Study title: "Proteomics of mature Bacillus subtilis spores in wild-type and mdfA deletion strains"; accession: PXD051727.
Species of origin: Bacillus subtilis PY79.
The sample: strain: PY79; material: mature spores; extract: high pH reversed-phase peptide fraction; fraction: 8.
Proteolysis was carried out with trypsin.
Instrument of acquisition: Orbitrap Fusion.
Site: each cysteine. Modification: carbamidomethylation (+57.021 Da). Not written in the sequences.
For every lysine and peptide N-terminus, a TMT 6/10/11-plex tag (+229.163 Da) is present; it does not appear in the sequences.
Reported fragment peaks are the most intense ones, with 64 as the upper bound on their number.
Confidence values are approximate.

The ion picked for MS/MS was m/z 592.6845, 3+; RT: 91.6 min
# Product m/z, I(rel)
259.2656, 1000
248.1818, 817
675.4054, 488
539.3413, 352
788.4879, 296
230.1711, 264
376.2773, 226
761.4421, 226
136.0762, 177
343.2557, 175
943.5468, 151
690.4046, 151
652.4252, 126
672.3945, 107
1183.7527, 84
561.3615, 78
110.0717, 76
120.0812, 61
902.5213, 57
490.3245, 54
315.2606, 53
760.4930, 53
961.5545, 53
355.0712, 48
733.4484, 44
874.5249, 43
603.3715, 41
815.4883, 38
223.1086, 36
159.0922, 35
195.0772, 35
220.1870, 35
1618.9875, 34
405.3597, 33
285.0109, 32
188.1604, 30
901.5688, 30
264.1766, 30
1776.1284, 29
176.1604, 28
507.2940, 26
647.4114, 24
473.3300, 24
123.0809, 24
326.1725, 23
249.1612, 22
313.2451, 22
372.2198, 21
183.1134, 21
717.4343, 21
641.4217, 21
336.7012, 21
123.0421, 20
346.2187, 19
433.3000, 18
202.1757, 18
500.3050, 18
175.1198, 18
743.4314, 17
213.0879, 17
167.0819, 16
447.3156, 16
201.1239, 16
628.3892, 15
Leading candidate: IPYSALSYLYK, 99%
Modifications: only the fixed ones | Formula: C81[13C]8H136N14[15N]2O21 | Monoisotopic mass: 1775.0275 Da | Intensity explained: 37% | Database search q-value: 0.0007 | Source protein: Putative gamma-glutamylcyclotransferase YkqA (ykqA, P39759) | Organism: Bacillus subtilis
Fragment ions:
y2: 539.34
whole tag: 230.17
y1: 376.28
b5: 761.44
imm(Y): 136.08
b1: 343.26
b7-H2O: 943.55
b4: 690.40
y3: 652.43
b4-H2O: 672.39
y5: 902.52
a1: 315.26
b7: 961.55
a5: 733.45
b6: 874.52
b3: 603.37
y4: 815.49
b5-H2O: 743.43